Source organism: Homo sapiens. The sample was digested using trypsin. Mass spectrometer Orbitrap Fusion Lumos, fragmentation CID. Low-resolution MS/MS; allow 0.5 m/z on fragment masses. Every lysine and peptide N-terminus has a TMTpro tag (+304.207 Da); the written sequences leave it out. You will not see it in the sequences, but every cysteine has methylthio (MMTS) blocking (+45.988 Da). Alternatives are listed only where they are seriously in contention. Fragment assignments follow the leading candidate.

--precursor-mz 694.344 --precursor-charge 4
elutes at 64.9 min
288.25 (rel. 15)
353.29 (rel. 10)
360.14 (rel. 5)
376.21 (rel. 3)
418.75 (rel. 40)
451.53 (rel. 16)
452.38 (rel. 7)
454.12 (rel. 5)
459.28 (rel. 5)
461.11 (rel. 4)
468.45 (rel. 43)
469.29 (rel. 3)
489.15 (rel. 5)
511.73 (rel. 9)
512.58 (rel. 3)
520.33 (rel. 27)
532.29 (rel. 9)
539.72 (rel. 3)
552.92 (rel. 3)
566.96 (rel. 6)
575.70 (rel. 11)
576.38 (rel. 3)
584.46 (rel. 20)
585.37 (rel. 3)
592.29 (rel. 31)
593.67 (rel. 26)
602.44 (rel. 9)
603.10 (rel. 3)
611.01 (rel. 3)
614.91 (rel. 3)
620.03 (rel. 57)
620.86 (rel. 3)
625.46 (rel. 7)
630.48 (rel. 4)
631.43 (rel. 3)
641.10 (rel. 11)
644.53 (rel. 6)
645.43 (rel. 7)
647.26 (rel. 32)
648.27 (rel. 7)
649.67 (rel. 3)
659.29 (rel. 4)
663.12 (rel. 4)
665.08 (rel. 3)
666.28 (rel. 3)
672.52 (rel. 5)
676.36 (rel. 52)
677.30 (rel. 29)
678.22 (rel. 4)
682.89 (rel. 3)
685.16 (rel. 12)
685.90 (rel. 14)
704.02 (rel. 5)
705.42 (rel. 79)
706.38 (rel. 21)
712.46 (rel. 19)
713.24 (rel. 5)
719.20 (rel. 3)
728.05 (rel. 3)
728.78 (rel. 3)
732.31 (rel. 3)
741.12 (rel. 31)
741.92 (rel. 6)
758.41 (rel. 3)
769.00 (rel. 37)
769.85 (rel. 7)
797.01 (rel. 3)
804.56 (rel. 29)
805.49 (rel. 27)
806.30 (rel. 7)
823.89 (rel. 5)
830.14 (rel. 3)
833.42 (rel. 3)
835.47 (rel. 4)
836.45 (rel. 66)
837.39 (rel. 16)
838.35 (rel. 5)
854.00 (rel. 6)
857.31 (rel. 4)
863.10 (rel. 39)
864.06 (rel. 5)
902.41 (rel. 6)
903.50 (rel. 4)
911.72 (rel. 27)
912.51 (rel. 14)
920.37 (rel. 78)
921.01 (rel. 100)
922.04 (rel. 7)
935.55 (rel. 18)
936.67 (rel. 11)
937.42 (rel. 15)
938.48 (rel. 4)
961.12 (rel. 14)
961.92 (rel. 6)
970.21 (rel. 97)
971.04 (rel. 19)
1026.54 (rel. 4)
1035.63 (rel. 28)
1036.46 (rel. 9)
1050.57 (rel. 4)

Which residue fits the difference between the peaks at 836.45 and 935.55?
Gap: 99.10 | Match: valine (V) | Residue mass: 99.07

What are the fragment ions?
  288.25 y2 +IR
  532.29 y4 +ED
  902.41 y8
  520.33 y9^2 +H
  584.46 y10^2 +Q
  620.03 y11^2 +A
  676.36 y12^2 +L
  741.12 y13^2 +E
  863.10 y15^2 +DE
  920.37 y16^2 +D
  970.21 y17^2 +V
  647.26 y17^3
  1035.63 y18^2 +M
  376.21 b1 +A
  592.29 b3 +SE
  705.42 b4 +I
  836.45 b5 +M
  935.55 b6 +V
  1050.57 b7 +D
  769.00 b11^2
  804.56 b12^2 +A
  937.42 b14^2 +QH
  961.12 y17-H2O^2
  706.38 b4+i
  837.39 b5+i
  936.67 b6+i

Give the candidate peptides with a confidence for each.
ASEIMVDDEELAQHPATTEDIR [confident]

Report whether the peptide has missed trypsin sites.
The peptide contains none.

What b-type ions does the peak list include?
b1, b3, b4, b5, b6, b7, b11, b12 and b14.

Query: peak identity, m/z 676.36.
The ion y12^2 gives the peak at m/z 676.36; it corresponds to the last 12 residues (LAQHPATTEDIR), charge 2+.